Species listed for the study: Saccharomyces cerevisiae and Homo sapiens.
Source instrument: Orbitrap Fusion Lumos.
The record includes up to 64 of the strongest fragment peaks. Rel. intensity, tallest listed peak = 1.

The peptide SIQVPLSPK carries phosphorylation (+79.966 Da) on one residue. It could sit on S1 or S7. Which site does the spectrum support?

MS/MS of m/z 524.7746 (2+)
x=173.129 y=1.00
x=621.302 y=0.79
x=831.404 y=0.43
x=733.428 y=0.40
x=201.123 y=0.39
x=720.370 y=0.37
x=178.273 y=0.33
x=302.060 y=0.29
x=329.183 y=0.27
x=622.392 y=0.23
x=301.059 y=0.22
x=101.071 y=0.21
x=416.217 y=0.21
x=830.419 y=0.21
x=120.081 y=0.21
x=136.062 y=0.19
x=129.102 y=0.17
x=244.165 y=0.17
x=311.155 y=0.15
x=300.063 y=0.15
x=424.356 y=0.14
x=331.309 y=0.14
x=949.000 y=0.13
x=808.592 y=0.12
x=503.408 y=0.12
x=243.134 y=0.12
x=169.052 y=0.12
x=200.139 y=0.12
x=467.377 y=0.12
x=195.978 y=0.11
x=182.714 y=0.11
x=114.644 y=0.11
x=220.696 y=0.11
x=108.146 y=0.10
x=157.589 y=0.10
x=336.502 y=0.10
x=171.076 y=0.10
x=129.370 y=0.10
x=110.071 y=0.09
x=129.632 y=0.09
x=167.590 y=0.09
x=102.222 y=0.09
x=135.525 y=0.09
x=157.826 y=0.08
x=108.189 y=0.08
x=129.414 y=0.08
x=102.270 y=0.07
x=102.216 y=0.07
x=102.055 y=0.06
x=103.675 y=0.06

Modification at S7 explains b2+ at 201.123, y5+ at 621.302 and y6+ at 720.370; modification at S1 does not. The modification is placed on S7, which gives SIQVPLS(ph)PK.

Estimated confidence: high, 99%
Assigned peaks: y2+ (244.17), y5+ (621.30), y5++ (311.16), y6+ (720.37), b2+ (201.12), b3+ (329.18), y1-H2O+ (129.10), y6-H3PO4+ (622.39), y7-H2O+ (830.42), y7-NH3+ (831.40), a2+ (173.13), imm. Q (101.07)